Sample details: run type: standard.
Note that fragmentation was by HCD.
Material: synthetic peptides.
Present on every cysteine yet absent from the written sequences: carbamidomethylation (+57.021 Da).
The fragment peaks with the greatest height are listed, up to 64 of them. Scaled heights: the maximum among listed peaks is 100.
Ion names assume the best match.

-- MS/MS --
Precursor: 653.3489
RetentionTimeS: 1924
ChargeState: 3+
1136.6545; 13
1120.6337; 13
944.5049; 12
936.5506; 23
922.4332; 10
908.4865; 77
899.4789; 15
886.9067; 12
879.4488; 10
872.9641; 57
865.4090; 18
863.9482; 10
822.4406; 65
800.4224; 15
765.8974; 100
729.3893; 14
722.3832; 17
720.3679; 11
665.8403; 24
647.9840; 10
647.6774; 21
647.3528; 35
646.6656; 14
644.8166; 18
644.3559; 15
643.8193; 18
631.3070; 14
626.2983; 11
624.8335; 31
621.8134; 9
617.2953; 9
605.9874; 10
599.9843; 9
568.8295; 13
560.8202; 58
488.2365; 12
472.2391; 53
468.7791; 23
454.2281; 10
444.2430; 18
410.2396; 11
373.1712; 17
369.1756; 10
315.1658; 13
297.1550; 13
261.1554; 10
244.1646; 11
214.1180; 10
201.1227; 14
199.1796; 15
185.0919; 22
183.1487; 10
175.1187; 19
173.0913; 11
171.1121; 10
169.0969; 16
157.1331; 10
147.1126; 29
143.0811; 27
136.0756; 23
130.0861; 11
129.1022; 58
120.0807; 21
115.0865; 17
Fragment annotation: 115.09: a(2), 129.10: y(1)-H2O, 130.09: y(1)-NH3, 143.08: b(2), 147.11: y(1), 173.09: AT internal, 201.12: IS internal, 214.12: b(3), 261.16: y(2), 297.16: b(4)-H2O, 315.17: b(4), 410.24: b(5)-H2O, 605.99: y(16)^3, 621.81: y(10)-NH3^2, 647.68: p-NH3^3, 665.84: y(11)^2, 722.38: y(12)^2, 729.39: y(6), 765.90: y(13)^2, 822.44: y(14)^2, 872.96: y(15)^2, 899.48: y(16)-H2O^2, 908.49: y(16)^2
Candidate sequences:
1. AAATISIAEWSKPQKDNK [very high]
Modified residues: none
Calculated monoisotopic mass: 1957.0269 Da
Precursor error: -1.0 ppm
Bonds covered: 9 of 17
Neutral mass: 1957.025 Da
Residues the ladder does not order: A8-K12, P13-D16